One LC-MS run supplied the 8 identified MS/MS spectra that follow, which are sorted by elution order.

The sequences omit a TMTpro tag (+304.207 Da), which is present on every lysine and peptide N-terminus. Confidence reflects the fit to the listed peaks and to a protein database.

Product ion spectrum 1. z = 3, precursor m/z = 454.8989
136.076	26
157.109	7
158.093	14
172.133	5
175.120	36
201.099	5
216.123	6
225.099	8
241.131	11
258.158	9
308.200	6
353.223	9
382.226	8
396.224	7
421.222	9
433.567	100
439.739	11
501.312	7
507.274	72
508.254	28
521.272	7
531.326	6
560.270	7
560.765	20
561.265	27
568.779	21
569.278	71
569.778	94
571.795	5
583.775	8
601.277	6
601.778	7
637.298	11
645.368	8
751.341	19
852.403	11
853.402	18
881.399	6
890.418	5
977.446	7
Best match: SRNESYM[Oxidation]R - high, 99%
Formula: C49[13C]7H92N16[15N]2O19S
Calculated mass: 1361.6682 Da
Measured neutral mass: 1361.675 Da
Interpreted peaks: 136.076 -> imm Y, 157.109 -> y1-H2O, 158.093 -> y1-NH3, 175.120 -> y1, 258.158 -> y2-CH4SO, 396.224 -> b4^2, 421.222 -> y3-CH4SO, 433.567 -> precursor-CH4SO^3, 439.739 -> b5^2, 508.254 -> y4-CH4SO, 521.272 -> b6^2, 531.326 -> b2-NH3, 637.298 -> y5-CH4SO, 645.368 -> b3-NH3, 751.341 -> y6-CH4SO

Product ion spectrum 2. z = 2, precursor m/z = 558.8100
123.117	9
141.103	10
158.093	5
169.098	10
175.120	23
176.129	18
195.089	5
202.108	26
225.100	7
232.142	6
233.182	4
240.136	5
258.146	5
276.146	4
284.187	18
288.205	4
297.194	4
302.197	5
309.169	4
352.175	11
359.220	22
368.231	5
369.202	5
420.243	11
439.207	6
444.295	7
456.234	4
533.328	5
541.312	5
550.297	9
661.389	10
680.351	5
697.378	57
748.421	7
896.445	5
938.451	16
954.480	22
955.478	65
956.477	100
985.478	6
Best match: DLQSHGR - high, 99%
Formula: C40[13C]7H78N14[15N]2O15
Calculated mass: 1115.6008 Da
Measured neutral mass: 1115.605 Da
Interpreted peaks: 158.093 -> y1-NH3, 175.120 -> y1, 232.142 -> y2, 352.175 -> y3-NH3, 369.202 -> y3, 420.243 -> b1, 439.207 -> y4-NH3, 456.234 -> y4, 533.328 -> b2, 550.297 -> precursor-NH3^2, 661.389 -> b3, 680.351 -> y6-NH3, 697.378 -> y6, 748.421 -> b4

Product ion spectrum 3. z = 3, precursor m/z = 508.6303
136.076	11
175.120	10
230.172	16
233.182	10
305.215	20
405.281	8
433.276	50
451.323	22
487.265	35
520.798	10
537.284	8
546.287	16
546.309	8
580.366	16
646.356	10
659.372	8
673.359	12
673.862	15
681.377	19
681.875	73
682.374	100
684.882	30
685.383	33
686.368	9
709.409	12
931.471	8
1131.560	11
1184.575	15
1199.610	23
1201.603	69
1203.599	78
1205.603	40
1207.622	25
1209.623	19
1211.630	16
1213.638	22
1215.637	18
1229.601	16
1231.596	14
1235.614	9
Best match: QPEREEK - fairly high, 90%
Formula: C53[13C]14H112N14[15N]4O21
Calculated mass: 1522.8601 Da
Measured neutral mass: 1522.869 Da
Interpreted peaks: 305.215 -> intact tag, 405.281 -> a1, 433.276 -> b1, 451.323 -> y1, 537.284 -> b6^2, 546.309 -> y6^2, 580.366 -> y2, 659.372 -> b3, 709.409 -> y3

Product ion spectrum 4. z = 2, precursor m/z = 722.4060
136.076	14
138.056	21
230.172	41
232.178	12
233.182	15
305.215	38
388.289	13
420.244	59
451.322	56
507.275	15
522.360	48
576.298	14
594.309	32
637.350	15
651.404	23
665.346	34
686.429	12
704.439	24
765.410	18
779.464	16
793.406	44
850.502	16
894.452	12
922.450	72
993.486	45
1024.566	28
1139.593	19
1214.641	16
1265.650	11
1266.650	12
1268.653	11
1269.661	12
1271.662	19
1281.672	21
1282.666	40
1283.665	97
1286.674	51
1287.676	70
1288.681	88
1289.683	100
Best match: DSSAQEAK - high, 99%
Formula: C48[13C]14H104N12[15N]4O22
Calculated mass: 1442.7862 Da
Measured neutral mass: 1442.797 Da
Interpreted peaks: 305.215 -> intact tag, 420.244 -> b1, 451.322 -> y1, 507.275 -> b2, 522.360 -> y2, 576.298 -> b3-H2O, 594.309 -> b3, 637.350 -> a4, 651.404 -> y3, 665.346 -> b4, 765.410 -> a5, 779.464 -> y4, 793.406 -> b5, 850.502 -> y5, 894.452 -> a6, 922.450 -> b6, 993.486 -> b7, 1024.566 -> y7

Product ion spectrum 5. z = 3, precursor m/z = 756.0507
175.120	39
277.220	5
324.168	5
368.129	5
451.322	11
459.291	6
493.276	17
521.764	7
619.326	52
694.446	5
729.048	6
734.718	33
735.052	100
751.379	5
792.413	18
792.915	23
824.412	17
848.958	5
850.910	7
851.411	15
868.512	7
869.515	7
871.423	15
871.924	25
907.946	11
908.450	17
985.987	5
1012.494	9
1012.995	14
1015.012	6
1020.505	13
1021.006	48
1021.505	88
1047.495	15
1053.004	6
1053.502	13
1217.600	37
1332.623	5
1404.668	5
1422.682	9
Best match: M[Oxidation]APSRADGLGGQADLMAER - fairly high, 90%
Formula: C86[13C]7H157N27[15N]2O32S2
Calculated mass: 2265.1166 Da
Measured neutral mass: 2265.130 Da
Interpreted peaks: 175.120 -> y1, 459.291 -> b2-CH4SO, 619.326 -> y5, 734.718 -> precursor-CH4SO^3, 824.412 -> b14^2, 907.946 -> y18^2, 908.450 -> y18^2 13C, 1047.495 -> y10, 1217.600 -> y12, 1332.623 -> y13

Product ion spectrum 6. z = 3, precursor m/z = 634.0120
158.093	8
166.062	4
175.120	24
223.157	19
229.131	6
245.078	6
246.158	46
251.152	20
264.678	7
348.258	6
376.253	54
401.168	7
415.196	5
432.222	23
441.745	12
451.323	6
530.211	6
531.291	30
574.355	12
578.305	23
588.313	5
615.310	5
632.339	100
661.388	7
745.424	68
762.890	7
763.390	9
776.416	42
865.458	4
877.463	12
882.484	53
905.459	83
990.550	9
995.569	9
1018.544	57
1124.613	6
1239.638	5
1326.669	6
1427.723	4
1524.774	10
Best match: APTSDEIHITVGEAR - high, 99%
Formula: C75[13C]7H135N21[15N]2O28
Calculated mass: 1899.0022 Da
Measured neutral mass: 1899.014 Da
Interpreted peaks: 158.093 -> y1-NH3, 175.120 -> y1, 223.157 -> int IH-CO, 229.131 -> y2-NH3, 245.078 -> int DE, 246.158 -> y2, 251.152 -> int IH, 348.258 -> a1, 376.253 -> b1, 401.168 -> int PTSD, 415.196 -> y4-NH3, 432.222 -> y4, 441.745 -> y8^2, 530.211 -> int PTSDE, 531.291 -> y5, 574.355 -> b3, 578.305 -> b8^2, 615.310 -> y6-NH3, 632.339 -> y6, 661.388 -> b4, 745.424 -> y7, 762.890 -> y14^2, 763.390 -> y14^2 13C, 776.416 -> b5, 865.458 -> y8-NH3, 877.463 -> a6, 882.484 -> y8, 905.459 -> b6, 990.550 -> a7, 995.569 -> y9, 1018.544 -> b7, 1124.613 -> y10, 1239.638 -> y11, 1326.669 -> y12, 1427.723 -> y13, 1524.774 -> y14

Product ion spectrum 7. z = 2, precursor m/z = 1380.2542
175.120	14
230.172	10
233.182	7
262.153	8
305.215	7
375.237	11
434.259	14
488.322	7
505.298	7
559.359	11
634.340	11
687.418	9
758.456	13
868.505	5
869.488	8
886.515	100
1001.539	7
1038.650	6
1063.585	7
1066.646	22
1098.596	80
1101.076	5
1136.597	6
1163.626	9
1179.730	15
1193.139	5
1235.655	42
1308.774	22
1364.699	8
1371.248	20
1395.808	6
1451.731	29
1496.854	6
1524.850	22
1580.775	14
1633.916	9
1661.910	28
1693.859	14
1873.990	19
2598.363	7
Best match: EAEKLESEHPDQAQAILSR - high, 99%
Formula: C106[13C]14H197N29[15N]4O40
Calculated mass: 2758.4747 Da
Measured neutral mass: 2758.494 Da
Interpreted peaks: 175.120 -> y1, 262.153 -> y2, 305.215 -> intact tag, 375.237 -> y3, 434.259 -> b1, 488.322 -> y4, 505.298 -> b2, 559.359 -> y5, 634.340 -> b3, 687.418 -> y6, 758.456 -> y7, 868.505 -> y8-H2O, 869.488 -> y8-NH3, 886.515 -> y8, 1001.539 -> y9, 1038.650 -> a4, 1063.585 -> y16^2, 1066.646 -> b4, 1098.596 -> y10, 1101.076 -> b14^2, 1136.597 -> b15^2, 1163.626 -> y18^2, 1179.730 -> b5, 1193.139 -> b16^2, 1235.655 -> y11, 1308.774 -> b6, 1364.699 -> y12, 1371.248 -> precursor-H2O^2, 1395.808 -> b7, 1451.731 -> y13, 1496.854 -> a8, 1524.850 -> b8, 1580.775 -> y14, 1633.916 -> a9, 1661.910 -> b9, 1693.859 -> y15, 1873.990 -> b11

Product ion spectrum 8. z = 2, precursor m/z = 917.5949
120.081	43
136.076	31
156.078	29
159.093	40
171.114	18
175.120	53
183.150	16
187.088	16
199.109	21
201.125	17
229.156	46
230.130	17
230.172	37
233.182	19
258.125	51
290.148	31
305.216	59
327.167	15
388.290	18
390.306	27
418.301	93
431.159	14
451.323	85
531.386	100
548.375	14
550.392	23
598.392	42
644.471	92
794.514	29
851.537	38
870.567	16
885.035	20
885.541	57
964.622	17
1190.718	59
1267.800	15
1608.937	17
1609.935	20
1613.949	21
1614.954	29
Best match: LILPELGPVFK - high, 99%
Formula: C77[13C]14H150N14[15N]4O20
Calculated mass: 1833.1625 Da
Measured neutral mass: 1833.175 Da
Interpreted peaks: 120.081 -> imm F, 171.114 -> int LG, 305.216 -> intact tag, 390.306 -> a1, 418.301 -> b1, 451.323 -> y1, 531.386 -> b2, 598.392 -> y2, 644.471 -> b3, 794.514 -> y4, 851.537 -> y5, 870.567 -> b5, 964.622 -> y6, 1190.718 -> y8

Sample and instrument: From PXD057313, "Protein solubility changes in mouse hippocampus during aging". Organism(s): Mus musculus. The study examines how protein solubility changes in the mouse hippocampus during aging, profiling soluble and insoluble protein fractions. Samples from different ages and fractions were labelled with 18-plex TMT, pooled, and fractionated by basic pH reverse phase chromatography, so each run holds all conditions. Recorded for this sample: run type: fraction series; material: hippocampus; fraction: 27. Digestion protease: trypsin. Acquired on Orbitrap Exploris 480 with HCD.